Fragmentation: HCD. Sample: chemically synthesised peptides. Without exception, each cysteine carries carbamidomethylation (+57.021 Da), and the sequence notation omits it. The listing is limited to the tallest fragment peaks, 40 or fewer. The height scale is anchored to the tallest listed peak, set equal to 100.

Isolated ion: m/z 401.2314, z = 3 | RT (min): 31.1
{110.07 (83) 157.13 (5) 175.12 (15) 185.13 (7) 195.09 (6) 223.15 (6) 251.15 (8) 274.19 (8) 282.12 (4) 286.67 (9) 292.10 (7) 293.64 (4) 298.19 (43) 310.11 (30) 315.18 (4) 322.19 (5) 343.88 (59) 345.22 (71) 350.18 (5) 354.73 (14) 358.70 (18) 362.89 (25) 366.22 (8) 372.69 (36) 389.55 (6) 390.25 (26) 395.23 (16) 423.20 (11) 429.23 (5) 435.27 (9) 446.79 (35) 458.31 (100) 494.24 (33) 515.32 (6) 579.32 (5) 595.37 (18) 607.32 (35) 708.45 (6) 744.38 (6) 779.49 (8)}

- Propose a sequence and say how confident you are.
  DGHIALHLAVR
Match confidence: very high
Other possibilities: -

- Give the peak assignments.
  110.07 -> Imm-H; 157.13 -> internal IA-CO; 175.12 -> y1; 185.13 -> internal IA; 195.09 -> internal GH; 223.15 -> internal HI-CO; 251.15 -> internal HI; 274.19 -> y2; 282.12 -> a3; 292.10 -> b3-H2O; 298.19 -> y5++; 310.11 -> b3; 322.19 -> internal HIA; 343.88 -> y9+++; 345.22 -> y3; 354.73 -> y6++; 362.89 -> y10+++; 372.69 -> b7++; 390.25 -> y7++; 395.23 -> precursor-H2O+++; 423.20 -> b4; 429.23 -> b8++; 435.27 -> internal HIAL; 446.79 -> y8++; 458.31 -> y4; 494.24 -> b5; 515.32 -> y9++; 579.32 -> a6; 595.37 -> y5; 607.32 -> b6; 708.45 -> y6; 744.38 -> b7; 779.49 -> y7